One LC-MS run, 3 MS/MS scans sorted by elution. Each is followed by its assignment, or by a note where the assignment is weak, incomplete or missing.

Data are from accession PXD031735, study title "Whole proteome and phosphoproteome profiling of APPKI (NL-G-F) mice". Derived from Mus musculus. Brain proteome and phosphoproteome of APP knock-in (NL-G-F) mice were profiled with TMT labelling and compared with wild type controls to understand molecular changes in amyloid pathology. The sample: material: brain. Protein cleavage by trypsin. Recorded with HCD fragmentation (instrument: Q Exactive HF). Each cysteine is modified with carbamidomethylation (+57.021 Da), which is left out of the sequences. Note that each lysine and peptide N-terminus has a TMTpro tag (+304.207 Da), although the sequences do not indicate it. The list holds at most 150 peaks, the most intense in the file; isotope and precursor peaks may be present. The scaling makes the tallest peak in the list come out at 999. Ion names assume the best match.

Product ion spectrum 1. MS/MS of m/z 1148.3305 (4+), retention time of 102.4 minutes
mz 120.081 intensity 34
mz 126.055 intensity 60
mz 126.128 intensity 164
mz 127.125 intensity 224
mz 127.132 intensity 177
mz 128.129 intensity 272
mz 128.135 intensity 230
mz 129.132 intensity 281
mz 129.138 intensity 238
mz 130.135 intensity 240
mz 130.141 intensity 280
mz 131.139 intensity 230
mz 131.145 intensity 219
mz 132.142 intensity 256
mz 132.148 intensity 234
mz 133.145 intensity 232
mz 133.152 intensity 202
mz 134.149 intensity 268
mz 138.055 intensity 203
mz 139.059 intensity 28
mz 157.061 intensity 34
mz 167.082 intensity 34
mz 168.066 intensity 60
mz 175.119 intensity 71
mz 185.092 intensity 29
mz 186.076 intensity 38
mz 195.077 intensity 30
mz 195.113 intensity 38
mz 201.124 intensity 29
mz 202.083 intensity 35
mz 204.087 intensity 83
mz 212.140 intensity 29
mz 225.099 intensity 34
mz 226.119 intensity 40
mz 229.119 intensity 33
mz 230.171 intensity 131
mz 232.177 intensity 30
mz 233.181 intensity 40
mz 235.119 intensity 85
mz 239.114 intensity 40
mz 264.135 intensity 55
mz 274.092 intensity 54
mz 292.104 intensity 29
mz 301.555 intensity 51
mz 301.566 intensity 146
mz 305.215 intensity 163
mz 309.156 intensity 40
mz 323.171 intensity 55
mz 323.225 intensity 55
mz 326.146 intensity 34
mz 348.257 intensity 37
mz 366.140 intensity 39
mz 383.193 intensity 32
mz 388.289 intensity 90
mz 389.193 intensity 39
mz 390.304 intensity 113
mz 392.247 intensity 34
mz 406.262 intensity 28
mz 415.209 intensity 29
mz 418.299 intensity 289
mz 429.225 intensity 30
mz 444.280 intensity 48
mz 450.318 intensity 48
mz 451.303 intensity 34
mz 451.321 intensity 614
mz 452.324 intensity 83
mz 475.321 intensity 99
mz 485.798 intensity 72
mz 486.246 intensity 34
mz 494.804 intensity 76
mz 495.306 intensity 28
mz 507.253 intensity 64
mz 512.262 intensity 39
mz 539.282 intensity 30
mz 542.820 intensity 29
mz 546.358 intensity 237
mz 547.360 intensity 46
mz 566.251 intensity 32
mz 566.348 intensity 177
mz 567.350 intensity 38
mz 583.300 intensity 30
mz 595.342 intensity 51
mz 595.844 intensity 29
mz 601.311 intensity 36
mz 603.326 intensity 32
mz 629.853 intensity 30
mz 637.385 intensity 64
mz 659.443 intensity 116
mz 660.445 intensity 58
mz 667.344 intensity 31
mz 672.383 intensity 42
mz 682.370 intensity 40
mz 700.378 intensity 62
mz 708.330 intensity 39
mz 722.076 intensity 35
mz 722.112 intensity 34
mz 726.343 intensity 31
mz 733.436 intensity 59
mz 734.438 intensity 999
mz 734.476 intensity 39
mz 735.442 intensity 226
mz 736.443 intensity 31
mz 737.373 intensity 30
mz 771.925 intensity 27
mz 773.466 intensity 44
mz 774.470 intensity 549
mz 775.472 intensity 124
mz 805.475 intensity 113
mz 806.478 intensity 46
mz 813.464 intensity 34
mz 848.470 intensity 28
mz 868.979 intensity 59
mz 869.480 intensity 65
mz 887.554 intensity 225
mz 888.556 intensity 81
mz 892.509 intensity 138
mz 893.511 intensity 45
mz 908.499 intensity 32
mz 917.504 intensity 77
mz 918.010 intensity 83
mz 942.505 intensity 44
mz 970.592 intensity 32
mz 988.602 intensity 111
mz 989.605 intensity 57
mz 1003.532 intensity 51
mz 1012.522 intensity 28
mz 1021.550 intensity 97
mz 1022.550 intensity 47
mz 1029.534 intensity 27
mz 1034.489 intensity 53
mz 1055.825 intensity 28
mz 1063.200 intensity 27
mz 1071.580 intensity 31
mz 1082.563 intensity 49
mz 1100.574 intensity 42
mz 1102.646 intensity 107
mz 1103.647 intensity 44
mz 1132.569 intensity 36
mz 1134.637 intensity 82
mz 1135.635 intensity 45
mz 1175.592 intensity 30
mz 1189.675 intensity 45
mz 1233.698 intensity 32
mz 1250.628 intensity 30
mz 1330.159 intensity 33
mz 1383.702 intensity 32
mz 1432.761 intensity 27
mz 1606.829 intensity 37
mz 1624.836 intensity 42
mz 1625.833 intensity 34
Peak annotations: tag reporter (126.128), tag reporter (127.125), tag reporter (127.132), tag reporter (128.129), tag reporter (128.135), tag reporter (129.132), tag reporter (129.138), tag reporter (130.135), tag reporter (130.141), tag reporter (131.139), tag reporter (131.145), tag reporter (132.142), tag reporter (132.148), tag reporter (133.145), tag reporter (133.152), tag reporter (134.149), internal SP-H2O (167.082), internal SP (185.092), internal PP (195.113), internal LD-CO (201.124), internal NS (202.083), internal HS (225.099), internal LD (229.119), internal PH (235.119), internal TH (239.114), whole tag (305.215), internal THS (326.146), a1 (390.304), b1 (418.299), internal PPPH (429.225), y1 (451.321), y1+i (452.324), b2 (475.321), b3 (546.358), b3+i (547.360), y2 (566.348), y2+i (567.350), internal PPPHTA (601.311), internal PPHTAV (603.326), y3 (637.385), b4 (659.443), b4+i (660.445), y4 (734.438), y4+i (735.442), y4+2i (736.443), y12²⁺ (771.925), b5 (774.470), b5+i (775.472), y5 (805.475), y5+i (806.478), y14²⁺ (868.979), y14²⁺+i (869.480), b6 (887.554), b6+i (888.556), y6 (892.509), y6+i (893.511), y15-H2O²⁺ (908.499), y15²⁺ (917.504), y15²⁺+i (918.010), b7-H2O (970.592), b7 (988.602), b7+i (989.605), y7-H2O (1003.532), y7 (1021.550), y7+i (1022.550), y19-H3PO4²⁺ (1071.580), b8 (1102.646), b8+i (1103.647), y8 (1134.637), y8+i (1135.635), b21²⁺ (1175.592), b9 (1189.675), y9 (1233.698), b23-H2O²⁺ (1250.628), b12-H2O (1432.761), b14-H2O (1606.829), b14 (1624.836), b14+i (1625.833)
ID: IGALDLTNSSSSSSPTTTTHSPAAS(+79.97)PPPHTAVLESAPADK with an M+1 precursor, leaning / IGALDLTNSSSSSSPTTTTHS(+79.97)PAASPPPHTAVLESAPADK with an M+1 precursor, doubtful

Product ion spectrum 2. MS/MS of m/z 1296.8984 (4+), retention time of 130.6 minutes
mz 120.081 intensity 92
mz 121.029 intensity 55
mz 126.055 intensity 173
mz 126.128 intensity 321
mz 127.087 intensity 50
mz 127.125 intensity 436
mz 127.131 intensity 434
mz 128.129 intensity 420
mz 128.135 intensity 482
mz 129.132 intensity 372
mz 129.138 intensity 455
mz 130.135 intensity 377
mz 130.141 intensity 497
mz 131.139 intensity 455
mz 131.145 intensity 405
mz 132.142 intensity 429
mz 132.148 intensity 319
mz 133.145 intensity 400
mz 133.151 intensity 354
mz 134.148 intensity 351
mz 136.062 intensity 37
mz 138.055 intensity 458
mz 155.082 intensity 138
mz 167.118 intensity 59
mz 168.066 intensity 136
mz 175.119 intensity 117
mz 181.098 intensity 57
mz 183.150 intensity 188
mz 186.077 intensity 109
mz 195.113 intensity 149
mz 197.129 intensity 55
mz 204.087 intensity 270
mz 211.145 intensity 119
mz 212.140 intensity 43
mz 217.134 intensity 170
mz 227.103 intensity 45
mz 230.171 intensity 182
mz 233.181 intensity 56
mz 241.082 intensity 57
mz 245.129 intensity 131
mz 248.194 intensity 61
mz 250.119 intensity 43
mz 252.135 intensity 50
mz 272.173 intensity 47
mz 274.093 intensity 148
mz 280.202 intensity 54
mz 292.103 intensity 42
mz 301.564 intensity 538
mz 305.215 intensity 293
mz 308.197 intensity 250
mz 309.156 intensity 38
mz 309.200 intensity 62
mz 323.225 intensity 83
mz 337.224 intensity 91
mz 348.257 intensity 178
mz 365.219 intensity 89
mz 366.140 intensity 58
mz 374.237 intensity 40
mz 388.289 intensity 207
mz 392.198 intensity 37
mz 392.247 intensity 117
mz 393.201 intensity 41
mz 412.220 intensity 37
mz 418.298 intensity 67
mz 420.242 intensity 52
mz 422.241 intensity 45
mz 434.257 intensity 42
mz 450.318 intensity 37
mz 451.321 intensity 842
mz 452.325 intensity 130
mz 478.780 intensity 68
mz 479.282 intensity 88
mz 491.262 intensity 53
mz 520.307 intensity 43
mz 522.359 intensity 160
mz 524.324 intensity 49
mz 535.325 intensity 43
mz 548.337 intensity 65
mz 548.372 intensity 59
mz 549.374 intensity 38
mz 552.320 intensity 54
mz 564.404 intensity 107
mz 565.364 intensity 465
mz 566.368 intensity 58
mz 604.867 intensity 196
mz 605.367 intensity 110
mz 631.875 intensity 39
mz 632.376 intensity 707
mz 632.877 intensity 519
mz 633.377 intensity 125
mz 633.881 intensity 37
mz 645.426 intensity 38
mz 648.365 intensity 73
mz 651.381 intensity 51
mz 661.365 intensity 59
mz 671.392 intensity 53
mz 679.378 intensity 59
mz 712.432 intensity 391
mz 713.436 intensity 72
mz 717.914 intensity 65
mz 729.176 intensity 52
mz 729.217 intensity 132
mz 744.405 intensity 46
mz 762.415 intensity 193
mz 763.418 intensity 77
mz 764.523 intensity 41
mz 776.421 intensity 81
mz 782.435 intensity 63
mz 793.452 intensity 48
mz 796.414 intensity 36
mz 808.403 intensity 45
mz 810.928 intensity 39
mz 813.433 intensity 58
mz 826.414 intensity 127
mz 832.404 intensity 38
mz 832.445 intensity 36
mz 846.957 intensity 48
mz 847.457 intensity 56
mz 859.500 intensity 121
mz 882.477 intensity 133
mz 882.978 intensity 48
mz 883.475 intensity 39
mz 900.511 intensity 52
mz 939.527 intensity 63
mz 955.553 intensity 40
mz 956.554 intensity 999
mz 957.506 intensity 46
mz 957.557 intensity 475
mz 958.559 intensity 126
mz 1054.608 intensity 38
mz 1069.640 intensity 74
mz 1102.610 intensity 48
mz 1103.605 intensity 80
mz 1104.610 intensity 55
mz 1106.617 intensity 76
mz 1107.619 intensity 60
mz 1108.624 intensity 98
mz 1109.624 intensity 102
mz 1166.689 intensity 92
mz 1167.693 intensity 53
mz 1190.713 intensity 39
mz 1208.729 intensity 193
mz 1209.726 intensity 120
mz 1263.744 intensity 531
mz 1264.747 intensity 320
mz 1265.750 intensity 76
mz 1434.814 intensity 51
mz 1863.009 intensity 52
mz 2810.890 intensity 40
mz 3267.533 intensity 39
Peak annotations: immonium F (120.081), tag reporter (126.128), internal PG-CO (127.087), tag reporter (127.125), tag reporter (127.131), tag reporter (128.129), tag reporter (128.135), tag reporter (129.132), tag reporter (129.138), tag reporter (130.135), tag reporter (130.141), tag reporter (131.139), tag reporter (131.145), tag reporter (132.142), tag reporter (132.148), tag reporter (133.145), tag reporter (133.151), tag reporter (134.148), internal PG (155.082), internal PP-CO (167.118), internal IP-CO (183.150), internal PP (195.113), internal IP (211.145), internal PF-CO (217.134), internal PE (227.103), internal PF (245.129), internal PGP (252.135), whole tag (305.215), internal PPL (308.197), internal PPL+i (309.200), internal IPGP (365.219), internal PFF (392.198), b1 (392.247), internal PLGSG (412.220), internal PGPLG (422.241), y1 (451.321), y1+i (452.325), y5²⁺ (478.780), y5²⁺+i (479.282), b2 (520.307), y6²⁺ (535.325), y2-NH3 (548.337), internal PPLPF (552.320), y2 (565.364), y2+i (566.368), b5²⁺ (604.867), b5²⁺+i (605.367), y8²⁺ (632.376), y8²⁺+i (632.877), y8²⁺+2i (633.377), y8²⁺+3i (633.881), b3 (648.365), y3 (712.432), y3+i (713.436), b7²⁺ (717.914), b4 (776.421), b8²⁺ (782.435), b9²⁺ (846.957), b9²⁺+i (847.457), y4 (859.500), b10²⁺ (882.477), b10²⁺+i (882.978), b10²⁺+2i (883.475), y5-NH3 (939.527), y5 (956.554), y5+i (957.557), y5+2i (958.559), y6 (1069.640), y7 (1166.689), y7+i (1167.693), b5-H2O (1190.713), b5 (1208.729), b5+i (1209.726), y8 (1263.744), y8+i (1264.747), y8+2i (1265.750), b7 (1434.814), b11 (1863.009)
ID: SQQQKPEEEAVSS(+79.97)SQS(+79.97)PTATEIPGPLGSGLMPPLPFFNK with an M+1 precursor, doubtful / SQQQKPEEEAVSSS(+79.97)QS(+79.97)PTATEIPGPLGSGLMPPLPFFNK with an M+1 precursor, doubtful / SQQQKPEEEAVS(+79.97)SSQS(+79.97)PTATEIPGPLGSGLMPPLPFFNK with an M+1 precursor, doubtful / SQQQKPEEEAVSSSQS(+79.97)PTATEIPGPLGS(+79.97)GLMPPLPFFNK with an M+1 precursor, doubtful

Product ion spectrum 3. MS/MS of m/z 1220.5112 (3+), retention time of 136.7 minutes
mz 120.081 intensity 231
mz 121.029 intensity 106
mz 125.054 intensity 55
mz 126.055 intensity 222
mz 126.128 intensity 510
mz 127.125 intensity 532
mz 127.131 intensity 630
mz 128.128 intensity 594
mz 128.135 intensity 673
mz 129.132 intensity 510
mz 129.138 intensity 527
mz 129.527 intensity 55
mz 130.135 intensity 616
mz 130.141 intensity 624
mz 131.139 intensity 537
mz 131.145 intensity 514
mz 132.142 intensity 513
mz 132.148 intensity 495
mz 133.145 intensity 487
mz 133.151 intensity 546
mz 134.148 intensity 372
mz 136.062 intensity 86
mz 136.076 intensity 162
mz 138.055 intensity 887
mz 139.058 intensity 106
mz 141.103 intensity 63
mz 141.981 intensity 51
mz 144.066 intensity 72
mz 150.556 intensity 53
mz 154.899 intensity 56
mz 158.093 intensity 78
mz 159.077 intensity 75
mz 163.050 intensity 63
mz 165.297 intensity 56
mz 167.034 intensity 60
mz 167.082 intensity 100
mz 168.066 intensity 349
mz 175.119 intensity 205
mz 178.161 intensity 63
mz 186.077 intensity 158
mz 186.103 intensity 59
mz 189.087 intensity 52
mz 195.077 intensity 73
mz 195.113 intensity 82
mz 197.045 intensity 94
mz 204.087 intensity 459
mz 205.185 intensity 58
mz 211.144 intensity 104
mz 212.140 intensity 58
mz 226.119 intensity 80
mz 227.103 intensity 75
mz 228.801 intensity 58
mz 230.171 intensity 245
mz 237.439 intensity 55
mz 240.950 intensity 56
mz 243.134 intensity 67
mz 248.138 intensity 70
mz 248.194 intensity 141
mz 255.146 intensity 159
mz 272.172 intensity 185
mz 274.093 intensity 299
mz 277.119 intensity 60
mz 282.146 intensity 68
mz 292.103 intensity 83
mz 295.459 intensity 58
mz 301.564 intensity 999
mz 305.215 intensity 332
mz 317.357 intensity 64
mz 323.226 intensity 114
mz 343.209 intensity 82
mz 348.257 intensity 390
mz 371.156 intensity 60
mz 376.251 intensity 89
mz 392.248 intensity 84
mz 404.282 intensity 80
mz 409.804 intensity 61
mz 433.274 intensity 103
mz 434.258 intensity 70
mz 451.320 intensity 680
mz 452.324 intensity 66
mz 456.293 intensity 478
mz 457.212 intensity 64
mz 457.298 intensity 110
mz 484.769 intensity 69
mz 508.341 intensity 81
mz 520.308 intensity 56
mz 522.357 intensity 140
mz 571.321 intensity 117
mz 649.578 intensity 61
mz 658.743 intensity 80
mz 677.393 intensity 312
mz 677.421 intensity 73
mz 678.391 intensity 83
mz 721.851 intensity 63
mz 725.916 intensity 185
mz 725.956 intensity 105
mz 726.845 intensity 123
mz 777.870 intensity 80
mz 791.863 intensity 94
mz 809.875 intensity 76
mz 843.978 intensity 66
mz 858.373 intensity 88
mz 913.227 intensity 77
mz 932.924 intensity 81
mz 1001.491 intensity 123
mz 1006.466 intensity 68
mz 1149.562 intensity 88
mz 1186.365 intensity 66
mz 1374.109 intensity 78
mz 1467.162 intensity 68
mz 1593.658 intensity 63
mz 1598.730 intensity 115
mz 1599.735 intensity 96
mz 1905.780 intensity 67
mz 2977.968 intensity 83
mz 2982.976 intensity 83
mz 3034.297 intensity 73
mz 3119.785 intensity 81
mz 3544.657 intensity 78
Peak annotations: immonium F (120.081), tag reporter (126.128), tag reporter (127.125), tag reporter (127.131), tag reporter (128.128), tag reporter (128.135), tag reporter (129.132), tag reporter (129.138), tag reporter (130.135), tag reporter (130.141), tag reporter (131.139), tag reporter (131.145), tag reporter (132.142), tag reporter (132.148), tag reporter (133.145), tag reporter (133.151), tag reporter (134.148), immonium Y (136.076), y1-NH3 (158.093), y1 (175.119), y2-NH3 (255.146), y2 (272.172), whole tag (305.215), y3 (343.209), y4 (456.293), y4+i (457.298), y5 (571.321), b3 (677.393), b3+i (678.391), b12²⁺ (858.373), y9 (1001.491), y14 (1598.730), y14+i (1599.735)
ID: RTDSTHS(+79.97)SNESEY(+79.97)TFSSEFAETEDIAPR with an M+2 precursor, doubtful / RTDSTHSSNES(+79.97)EY(+79.97)TFSSEFAETEDIAPR with an M+2 precursor, doubtful / RTDS(+79.97)THSSN(+0.98)ESEY(+79.97)TFSSEFAETEDIAPR with an M+1 precursor, doubtful / RTDSTHSS(+79.97)NESEY(+79.97)TFSSEFAETEDIAPR with an M+2 precursor, doubtful